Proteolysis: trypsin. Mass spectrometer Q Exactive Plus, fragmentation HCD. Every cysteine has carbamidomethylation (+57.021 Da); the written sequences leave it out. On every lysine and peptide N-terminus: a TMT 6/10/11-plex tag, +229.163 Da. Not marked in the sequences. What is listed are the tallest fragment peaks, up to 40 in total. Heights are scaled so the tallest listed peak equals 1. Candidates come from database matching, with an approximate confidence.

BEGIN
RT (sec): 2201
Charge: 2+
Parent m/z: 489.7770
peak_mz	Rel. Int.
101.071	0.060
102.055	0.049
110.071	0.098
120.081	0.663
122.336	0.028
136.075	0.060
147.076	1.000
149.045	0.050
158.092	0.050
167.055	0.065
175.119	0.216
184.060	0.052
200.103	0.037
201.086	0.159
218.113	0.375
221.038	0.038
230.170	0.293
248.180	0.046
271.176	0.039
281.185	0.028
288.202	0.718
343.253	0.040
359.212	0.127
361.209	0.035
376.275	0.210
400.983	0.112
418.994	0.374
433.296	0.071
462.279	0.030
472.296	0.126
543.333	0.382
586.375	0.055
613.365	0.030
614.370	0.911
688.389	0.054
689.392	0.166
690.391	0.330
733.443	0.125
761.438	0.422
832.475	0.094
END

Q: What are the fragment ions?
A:
y1+	147.076
y2+	218.113
b1+	359.212
b2+	472.296
b3+	543.333
b4+	614.370
b5+	761.438
b6+	832.475
y2-H2O+	200.103
y2-NH3+	201.086
a4+	586.375
a5+	733.443
Q immonium	101.071
E immonium	102.055
F immonium	120.081
intact tag	230.170

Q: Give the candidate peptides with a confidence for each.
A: ELAAFAQ (prob. 99%)

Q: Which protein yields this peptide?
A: ATP synthase subunit alpha (atpA, A0A6P1ZNI9), residues 391 to 397.

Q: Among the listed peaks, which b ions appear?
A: b1, b2, b3, b4, b5 and b6.

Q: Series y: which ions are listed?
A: y1 and y2.

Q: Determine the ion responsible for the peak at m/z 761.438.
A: m/z 761.438: b5+, the first 5 residues (ELAAF), charge 1+.